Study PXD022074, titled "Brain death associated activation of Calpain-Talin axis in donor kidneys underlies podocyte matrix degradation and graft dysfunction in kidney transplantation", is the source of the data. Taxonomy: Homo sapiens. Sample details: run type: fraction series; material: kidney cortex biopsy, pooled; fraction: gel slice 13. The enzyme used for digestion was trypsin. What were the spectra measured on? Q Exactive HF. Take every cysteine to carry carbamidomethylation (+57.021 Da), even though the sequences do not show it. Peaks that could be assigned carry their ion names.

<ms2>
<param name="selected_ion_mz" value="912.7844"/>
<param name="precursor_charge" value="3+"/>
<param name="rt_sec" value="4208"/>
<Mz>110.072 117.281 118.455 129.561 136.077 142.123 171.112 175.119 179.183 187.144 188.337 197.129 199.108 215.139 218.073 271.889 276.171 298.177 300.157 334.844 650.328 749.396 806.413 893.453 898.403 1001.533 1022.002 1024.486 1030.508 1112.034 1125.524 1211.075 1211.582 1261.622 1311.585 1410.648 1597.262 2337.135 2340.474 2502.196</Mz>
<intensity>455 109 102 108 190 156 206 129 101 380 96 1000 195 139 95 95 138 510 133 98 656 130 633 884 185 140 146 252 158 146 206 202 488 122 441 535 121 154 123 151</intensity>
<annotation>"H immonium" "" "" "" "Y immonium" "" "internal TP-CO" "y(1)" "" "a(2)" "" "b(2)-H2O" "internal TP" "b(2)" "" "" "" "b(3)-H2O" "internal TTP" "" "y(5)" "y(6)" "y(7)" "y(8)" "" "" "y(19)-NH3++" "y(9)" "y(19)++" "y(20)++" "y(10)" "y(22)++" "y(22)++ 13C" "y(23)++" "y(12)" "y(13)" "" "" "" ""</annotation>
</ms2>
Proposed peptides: {"LTTPTYGDLNHLVS(fo)ATMSGVTTCLR": "85%"}
PTMs: formylation on S14
Molecular formula: C116H190N32O40S2
Error: +2.0 ppm
Intensity explained: 81%
Cleavages seen: 13 of 24
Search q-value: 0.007
Measured neutral mass: 2735.331 Da